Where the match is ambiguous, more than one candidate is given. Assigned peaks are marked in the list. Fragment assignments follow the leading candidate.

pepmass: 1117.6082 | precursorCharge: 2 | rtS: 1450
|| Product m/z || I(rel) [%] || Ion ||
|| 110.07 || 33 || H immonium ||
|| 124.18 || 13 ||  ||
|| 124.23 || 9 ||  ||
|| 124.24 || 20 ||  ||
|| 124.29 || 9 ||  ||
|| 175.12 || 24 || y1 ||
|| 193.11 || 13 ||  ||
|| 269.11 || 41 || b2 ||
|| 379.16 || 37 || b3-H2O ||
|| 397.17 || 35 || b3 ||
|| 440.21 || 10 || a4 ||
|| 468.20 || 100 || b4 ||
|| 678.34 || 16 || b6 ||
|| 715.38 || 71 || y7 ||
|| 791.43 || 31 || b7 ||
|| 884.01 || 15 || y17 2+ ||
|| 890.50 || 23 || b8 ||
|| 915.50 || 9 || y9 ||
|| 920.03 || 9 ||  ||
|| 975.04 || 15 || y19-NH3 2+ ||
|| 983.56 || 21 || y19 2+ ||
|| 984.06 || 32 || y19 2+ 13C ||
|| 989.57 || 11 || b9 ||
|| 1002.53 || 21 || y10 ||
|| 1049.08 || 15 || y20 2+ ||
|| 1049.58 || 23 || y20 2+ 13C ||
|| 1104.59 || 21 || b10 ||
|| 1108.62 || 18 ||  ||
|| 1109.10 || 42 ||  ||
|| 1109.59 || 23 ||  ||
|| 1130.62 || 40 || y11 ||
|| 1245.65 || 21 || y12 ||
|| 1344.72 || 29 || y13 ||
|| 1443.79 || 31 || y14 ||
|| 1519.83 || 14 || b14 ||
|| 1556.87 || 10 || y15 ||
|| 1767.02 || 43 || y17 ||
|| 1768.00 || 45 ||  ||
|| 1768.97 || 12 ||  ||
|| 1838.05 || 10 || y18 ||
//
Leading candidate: HMQAPLIVVDKSTVPVGTADR - 99%
Calculated mass: 2233.1889 Da | Precursor mass error: +5.8 ppm | Explained intensity: 79% | Backbone bonds with an ion: 13 of 20 | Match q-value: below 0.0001 | Protein: UDP-glucose 6-dehydrogenase (ugd, Q72AT3) | Position in protein: 109-129 | Organism: Nitratidesulfovibrio vulgaris | Neutral mass: 2233.202 Da | Order not fixed by the main ion series: P5-L6, T13-V14, P15-D20

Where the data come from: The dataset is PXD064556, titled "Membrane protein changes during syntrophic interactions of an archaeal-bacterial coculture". The study covers Nitratidesulfovibrio vulgaris str. Hildenborough and Methanococcus maripaludis S2. The sample: material: whole cells; medium: CCMA medium, anaerobic, 37 °C; time: stationary phase. The digest was prepared with trypsin. Data were collected with HCD fragmentation on Orbitrap Exploris 480.